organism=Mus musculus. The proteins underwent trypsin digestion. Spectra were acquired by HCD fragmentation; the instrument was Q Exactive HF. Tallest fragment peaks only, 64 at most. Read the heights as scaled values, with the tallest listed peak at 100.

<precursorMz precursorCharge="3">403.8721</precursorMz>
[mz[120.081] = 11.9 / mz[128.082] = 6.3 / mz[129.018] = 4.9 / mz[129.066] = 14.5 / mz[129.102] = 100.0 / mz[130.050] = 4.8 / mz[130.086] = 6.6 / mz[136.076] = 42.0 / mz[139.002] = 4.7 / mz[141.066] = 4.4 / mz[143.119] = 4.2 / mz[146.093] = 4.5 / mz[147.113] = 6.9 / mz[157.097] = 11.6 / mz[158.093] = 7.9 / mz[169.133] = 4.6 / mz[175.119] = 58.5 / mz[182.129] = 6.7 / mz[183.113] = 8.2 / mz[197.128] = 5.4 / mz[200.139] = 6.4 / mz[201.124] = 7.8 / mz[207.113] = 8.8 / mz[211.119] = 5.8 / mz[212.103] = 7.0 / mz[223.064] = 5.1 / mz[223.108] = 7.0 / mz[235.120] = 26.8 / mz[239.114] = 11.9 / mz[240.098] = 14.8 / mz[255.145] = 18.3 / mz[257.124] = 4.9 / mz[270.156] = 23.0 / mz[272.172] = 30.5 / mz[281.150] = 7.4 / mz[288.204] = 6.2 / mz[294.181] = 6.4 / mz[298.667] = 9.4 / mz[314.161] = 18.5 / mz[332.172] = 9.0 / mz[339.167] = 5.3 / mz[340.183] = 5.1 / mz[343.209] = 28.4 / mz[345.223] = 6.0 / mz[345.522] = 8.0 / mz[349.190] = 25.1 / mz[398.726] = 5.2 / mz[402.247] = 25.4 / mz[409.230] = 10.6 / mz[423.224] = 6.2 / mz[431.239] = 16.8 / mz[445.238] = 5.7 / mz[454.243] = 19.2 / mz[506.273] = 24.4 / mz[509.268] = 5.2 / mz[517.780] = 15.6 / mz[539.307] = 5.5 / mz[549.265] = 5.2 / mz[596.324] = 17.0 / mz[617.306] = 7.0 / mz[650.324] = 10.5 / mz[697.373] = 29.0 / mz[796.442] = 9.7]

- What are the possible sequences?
  HPPVEGSYAPR - near certain, 99%

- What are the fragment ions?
  175.119 is y1, 272.172 is y2, 343.209 is y3, 506.273 is y4, 650.324 is y6, 235.120 is b2, 332.172 is b3, 431.239 is b4, 617.306 is b6, 158.093 is y1-NH3, 255.145 is y2-NH3, 314.161 is b3-H2O, 294.181 is PPV internal, 423.224 is PPVE internal, 136.076 is immonium Y

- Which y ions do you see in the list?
  y1, y2, y3, y4 and y6.

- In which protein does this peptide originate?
  Staphylococcal nuclease domain-containing protein 1 (Snd1, Q78PY7), residues 721 to 731.

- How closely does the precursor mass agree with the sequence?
  The expected m/z is 403.8719, making the error +0.5 ppm.

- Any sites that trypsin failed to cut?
  No.